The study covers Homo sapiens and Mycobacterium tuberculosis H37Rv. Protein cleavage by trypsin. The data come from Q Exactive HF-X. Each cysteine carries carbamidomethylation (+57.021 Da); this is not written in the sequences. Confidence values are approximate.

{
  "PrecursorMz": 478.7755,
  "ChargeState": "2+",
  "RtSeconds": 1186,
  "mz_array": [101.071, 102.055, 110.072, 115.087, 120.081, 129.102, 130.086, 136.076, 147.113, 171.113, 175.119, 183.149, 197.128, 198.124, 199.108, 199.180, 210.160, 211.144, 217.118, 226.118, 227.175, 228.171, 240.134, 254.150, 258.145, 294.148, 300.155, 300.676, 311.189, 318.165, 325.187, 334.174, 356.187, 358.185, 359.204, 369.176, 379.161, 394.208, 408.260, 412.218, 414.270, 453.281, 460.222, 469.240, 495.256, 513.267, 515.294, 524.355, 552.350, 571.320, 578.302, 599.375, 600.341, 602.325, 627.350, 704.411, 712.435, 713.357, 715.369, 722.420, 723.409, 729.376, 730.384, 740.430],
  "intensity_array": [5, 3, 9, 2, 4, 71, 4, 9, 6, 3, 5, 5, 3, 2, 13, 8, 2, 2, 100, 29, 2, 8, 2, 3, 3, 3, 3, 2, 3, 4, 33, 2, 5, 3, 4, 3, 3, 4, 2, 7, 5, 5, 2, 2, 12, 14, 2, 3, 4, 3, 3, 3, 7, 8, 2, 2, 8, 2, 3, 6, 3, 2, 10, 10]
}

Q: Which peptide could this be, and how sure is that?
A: KVPQVSTPT
P(correct): 99%

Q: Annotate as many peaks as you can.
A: 217.118 is y2; 318.165 is y3; 729.376 is y7; 228.171 is b2; 453.281 is b4; 552.350 is b5; 740.430 is b7; 102.055 is y1-H2O; 199.108 is y2-H2O; 300.155 is y3-H2O; 210.160 is b2-H2O; 211.144 is b2-NH3; 311.189 is b6-H2O++; 722.420 is b7-H2O; 723.409 is b7-NH3; 524.355 is a5; 712.435 is a7; 325.187 is VPQ internal; 412.218 is PQVS internal; 513.267 is PQVST internal; 101.071 is immonium Q

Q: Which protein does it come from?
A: Albumin (ALB, P02768, Homo sapiens), residues 438 to 446 (other genes whose proteins hold it: 1).